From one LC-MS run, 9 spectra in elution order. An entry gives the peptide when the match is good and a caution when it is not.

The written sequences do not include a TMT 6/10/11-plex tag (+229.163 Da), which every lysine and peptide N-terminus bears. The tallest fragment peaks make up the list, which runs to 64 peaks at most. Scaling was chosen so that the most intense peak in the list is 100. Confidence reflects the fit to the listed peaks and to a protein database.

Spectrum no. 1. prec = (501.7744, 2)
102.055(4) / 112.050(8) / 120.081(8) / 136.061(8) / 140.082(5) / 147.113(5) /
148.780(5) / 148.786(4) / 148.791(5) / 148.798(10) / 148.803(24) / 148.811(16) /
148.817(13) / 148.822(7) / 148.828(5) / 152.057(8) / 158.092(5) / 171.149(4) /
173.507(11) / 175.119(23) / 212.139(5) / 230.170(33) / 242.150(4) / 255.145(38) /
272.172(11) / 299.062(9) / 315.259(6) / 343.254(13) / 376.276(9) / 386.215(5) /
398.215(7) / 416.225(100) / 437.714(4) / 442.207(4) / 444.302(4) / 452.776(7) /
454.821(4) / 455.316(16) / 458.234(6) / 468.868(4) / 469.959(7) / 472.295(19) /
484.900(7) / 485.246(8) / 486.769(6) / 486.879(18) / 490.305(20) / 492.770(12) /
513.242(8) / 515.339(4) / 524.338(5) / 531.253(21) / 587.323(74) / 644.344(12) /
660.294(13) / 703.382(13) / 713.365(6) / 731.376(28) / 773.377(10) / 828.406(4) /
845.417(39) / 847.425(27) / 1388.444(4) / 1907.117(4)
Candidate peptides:
1) LEDGSPR (0.85)
Interpreted peaks: 102.055 (E immonium), 158.092 (y_1-NH3), 175.119 (y_1), 230.170 (whole tag), 255.145 (y_2-NH3), 272.172 (y_2), 315.259 (a_1), 343.254 (b_1), 398.215 (y_4-H2O), 416.225 (y_4), 444.302 (a_2), 472.295 (b_2), 492.770 (prec-H2O++), 513.242 (y_5-H2O), 531.253 (y_5), 587.323 (b_3), 644.344 (b_4), 660.294 (y_6), 703.382 (a_5), 713.365 (b_5-H2O), 731.376 (b_5)

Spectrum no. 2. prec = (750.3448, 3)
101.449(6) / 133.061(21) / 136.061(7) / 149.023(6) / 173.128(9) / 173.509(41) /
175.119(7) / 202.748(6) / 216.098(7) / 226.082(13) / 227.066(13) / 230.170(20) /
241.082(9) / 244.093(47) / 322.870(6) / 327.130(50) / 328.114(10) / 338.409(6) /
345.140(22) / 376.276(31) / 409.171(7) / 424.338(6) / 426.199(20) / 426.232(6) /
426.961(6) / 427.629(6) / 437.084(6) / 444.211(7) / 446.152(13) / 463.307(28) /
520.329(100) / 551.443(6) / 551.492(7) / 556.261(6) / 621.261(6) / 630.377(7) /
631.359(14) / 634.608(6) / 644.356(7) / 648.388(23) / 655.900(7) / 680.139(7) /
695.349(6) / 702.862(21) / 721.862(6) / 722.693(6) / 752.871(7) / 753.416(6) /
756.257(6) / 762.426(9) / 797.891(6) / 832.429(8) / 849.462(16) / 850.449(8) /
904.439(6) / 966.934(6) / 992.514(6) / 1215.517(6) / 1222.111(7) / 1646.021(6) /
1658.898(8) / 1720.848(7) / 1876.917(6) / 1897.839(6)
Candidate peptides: unassigned

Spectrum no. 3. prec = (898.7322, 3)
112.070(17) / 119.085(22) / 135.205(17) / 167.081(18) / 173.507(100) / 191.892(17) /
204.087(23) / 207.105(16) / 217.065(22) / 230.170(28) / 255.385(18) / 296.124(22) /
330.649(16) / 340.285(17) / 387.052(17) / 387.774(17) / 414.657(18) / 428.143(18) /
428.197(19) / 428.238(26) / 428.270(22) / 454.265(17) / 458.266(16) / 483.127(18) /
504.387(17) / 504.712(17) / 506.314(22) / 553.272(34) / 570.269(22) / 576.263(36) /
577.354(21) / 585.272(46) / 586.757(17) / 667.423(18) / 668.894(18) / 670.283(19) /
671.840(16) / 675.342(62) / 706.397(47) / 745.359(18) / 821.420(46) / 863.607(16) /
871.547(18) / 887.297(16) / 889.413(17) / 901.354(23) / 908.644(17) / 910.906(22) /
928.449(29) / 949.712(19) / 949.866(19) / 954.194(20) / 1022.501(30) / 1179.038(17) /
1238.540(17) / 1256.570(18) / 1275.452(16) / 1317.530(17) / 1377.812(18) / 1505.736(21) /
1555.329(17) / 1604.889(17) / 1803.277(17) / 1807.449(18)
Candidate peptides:
1) YLAEDSNM[Oxidation]SVPSEPSS[Phospho]PQSSTR (0.70)
2) YLAEDSNM[Oxidation]SVPSEPS[Phospho]SPQSSTR (0.15)
Interpreted peaks (first sequence): 230.170 (whole tag), 504.712 (y_9-H2O++), 506.314 (b_2), 577.354 (b_3), 670.283 (y_12++), 675.342 (y_6), 706.397 (b_4), 821.420 (b_5), 928.449 (y_9-H3PO4), 1022.501 (b_7), 1238.540 (b_9-H2O), 1256.570 (b_9)

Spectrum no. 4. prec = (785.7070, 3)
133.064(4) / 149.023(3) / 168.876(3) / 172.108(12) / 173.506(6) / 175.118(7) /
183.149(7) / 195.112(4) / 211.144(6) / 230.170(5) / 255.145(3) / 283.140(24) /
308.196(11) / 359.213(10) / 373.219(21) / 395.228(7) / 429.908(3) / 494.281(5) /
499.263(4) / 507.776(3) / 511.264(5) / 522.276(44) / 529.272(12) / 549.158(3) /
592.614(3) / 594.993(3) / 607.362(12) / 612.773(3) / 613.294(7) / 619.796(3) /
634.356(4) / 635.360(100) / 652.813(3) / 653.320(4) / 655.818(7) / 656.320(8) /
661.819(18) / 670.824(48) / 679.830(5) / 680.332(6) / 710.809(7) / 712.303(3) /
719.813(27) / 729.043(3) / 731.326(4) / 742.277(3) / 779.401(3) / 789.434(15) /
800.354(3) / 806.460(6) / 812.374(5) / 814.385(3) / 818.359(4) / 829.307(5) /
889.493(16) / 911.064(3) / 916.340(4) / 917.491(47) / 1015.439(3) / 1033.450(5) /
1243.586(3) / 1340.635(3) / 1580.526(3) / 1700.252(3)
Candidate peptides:
1) EYIPGQPPLSQSSDSS[Phospho]PTR (0.85)
2) EYIPGQPPLSQSSDS[Phospho]SPTR (0.15)
Interpreted peaks (first sequence): 175.118 (y_1), 183.149 (int(IP-CO)), 195.112 (int(PP)), 211.144 (int(IP)), 230.170 (whole tag), 283.140 (int(PGQ)), 308.196 (int(PPL)), 359.213 (b_1), 373.219 (y_3), 395.228 (int(PPLS)), 494.281 (a_2), 522.276 (b_2), 529.272 (y_5-H3PO4), 607.362 (a_3), 635.360 (b_3), 670.824 (y_13-H3PO4++), 710.809 (y_13-H2O++), 719.813 (y_13++), 731.326 (y_7-H3PO4), 742.277 (y_6), 789.434 (b_5), 818.359 (y_8-H3PO4), 829.307 (y_7), 889.493 (a_6), 916.340 (y_8), 917.491 (b_6), 1033.450 (y_10-H3PO4), 1243.586 (y_12-H3PO4), 1340.635 (y_13-H3PO4)

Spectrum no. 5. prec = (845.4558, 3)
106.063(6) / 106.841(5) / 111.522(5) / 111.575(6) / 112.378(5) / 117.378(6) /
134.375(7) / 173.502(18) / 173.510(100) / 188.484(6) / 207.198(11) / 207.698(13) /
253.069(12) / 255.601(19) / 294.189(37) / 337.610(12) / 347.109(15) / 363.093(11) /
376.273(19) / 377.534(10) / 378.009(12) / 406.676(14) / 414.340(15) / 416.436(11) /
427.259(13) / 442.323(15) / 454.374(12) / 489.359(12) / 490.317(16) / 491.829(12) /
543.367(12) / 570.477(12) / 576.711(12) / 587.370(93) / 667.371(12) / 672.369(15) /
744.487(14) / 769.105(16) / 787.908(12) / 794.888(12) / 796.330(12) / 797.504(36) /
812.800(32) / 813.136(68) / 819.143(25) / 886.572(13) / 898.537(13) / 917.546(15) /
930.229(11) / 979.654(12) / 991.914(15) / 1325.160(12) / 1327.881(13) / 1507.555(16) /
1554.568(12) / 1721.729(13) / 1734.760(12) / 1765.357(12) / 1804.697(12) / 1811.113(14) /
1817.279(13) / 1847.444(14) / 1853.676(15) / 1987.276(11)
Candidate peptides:
1) TLVLSSSPTS[Phospho]PTQEPLPGGK (0.55)
2) TLVLSSSPTSPT[Phospho]QEPLPGGK (0.05)
3) TLVLSSSPT[Phospho]SPTQEPLPGGK (0.05)
Interpreted peaks (first sequence): 294.189 (y_4++), 376.273 (y_1), 490.317 (y_3), 543.367 (b_3), 587.370 (y_4), 797.504 (y_6), 812.800 (prec-H3PO4+++), 813.136 (prec-H3PO4+++ isotope), 917.546 (b_7)

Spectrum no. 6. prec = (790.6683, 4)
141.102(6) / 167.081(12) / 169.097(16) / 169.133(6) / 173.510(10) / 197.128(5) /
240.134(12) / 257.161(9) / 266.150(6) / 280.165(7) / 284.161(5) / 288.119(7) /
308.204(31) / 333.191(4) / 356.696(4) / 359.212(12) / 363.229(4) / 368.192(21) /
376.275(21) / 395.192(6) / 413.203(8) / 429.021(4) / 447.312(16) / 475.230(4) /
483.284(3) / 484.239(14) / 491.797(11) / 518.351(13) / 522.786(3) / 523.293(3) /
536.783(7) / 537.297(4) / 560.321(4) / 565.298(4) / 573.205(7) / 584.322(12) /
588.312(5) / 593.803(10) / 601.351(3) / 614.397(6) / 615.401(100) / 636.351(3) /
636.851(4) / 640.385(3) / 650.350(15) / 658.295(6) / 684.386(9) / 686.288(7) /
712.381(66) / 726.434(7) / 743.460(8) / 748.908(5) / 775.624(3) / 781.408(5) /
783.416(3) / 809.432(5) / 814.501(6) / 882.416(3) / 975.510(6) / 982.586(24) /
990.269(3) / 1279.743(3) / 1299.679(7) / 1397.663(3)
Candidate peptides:
1) EPQQPPS[Phospho]PGGLPVSEAPSLPAAQPAAK (0.99)
Interpreted peaks: 141.102 (int(AP-CO)), 169.097 (int(AP)), 169.133 (int(PV-CO)), 197.128 (int(PV)), 240.134 (int(PAA)), 266.150 (int(PVS-H2O)), 284.161 (int(PVS)), 288.119 (int(SEA)), 308.204 (y_4++), 359.212 (b_1), 368.192 (int(PAAQ)), 376.275 (y_1), 413.203 (int(PVSE)), 447.312 (y_2), 483.284 (y_8-NH3++), 484.239 (int(PVSEA)), 491.797 (y_8++), 518.351 (y_3), 573.205 (int(PPS[Phospho]PGG)), 584.322 (b_3), 615.401 (y_4), 640.385 (y_11++), 684.386 (a_4), 712.381 (b_4), 726.434 (y_5-NH3), 743.460 (y_5), 809.432 (b_5), 814.501 (y_6), 975.510 (b_7-H3PO4), 982.586 (y_8), 1279.743 (y_11), 1299.679 (b_11-H3PO4), 1397.663 (b_11)

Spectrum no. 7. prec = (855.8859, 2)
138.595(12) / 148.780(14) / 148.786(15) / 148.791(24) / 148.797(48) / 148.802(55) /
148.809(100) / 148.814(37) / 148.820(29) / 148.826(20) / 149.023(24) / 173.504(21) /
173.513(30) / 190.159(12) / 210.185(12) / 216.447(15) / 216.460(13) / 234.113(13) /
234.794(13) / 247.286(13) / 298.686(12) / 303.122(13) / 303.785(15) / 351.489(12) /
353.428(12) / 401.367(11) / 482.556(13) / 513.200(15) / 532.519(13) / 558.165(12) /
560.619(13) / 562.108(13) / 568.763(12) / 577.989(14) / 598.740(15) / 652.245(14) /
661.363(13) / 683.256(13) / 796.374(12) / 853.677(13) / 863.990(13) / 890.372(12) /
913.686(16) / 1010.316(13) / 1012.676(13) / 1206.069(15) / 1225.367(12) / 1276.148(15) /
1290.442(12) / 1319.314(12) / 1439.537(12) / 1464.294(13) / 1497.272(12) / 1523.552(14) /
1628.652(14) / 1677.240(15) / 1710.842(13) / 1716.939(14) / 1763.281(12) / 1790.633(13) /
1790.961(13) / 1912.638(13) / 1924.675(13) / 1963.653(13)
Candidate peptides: unassigned

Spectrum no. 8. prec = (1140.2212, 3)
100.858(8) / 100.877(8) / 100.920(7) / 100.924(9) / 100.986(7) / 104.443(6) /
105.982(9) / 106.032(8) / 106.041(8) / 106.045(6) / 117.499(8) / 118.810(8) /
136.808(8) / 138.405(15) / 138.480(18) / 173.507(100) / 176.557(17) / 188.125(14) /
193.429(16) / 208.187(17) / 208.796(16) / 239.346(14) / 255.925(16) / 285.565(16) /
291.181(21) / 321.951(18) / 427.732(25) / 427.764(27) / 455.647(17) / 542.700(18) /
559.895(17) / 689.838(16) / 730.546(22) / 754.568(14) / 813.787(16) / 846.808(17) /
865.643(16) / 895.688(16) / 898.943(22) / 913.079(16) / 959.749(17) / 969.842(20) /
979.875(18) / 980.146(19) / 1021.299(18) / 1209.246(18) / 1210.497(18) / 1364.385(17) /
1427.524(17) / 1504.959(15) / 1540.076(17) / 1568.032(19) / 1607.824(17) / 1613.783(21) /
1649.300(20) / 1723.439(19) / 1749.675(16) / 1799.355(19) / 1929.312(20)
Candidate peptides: unknown

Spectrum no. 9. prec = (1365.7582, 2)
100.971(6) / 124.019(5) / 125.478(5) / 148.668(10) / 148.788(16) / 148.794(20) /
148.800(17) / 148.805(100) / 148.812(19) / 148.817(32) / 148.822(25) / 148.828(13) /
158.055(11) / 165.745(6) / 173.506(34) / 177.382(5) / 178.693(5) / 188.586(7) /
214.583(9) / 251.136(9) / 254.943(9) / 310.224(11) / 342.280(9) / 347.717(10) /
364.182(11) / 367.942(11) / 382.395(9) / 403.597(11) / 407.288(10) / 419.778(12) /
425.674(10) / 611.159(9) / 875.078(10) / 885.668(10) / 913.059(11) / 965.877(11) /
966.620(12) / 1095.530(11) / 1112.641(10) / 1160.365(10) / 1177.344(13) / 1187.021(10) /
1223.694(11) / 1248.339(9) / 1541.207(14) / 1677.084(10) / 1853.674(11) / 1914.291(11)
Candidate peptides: not identified

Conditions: Source organism: Homo sapiens. Sample conditions: material: pituitary tumour tissue; clinical group: non-functioning pituitary tumour; extract: TiO2 phosphopeptide enrichment; tmt channels: non-invasive/non-recurrent (126), invasive (127, 129), recurrent (130); fraction: bRPLC fraction 10. Peptides were generated by digestion with trypsin. Precursors were fragmented using HCD; instrument: LTQ Orbitrap.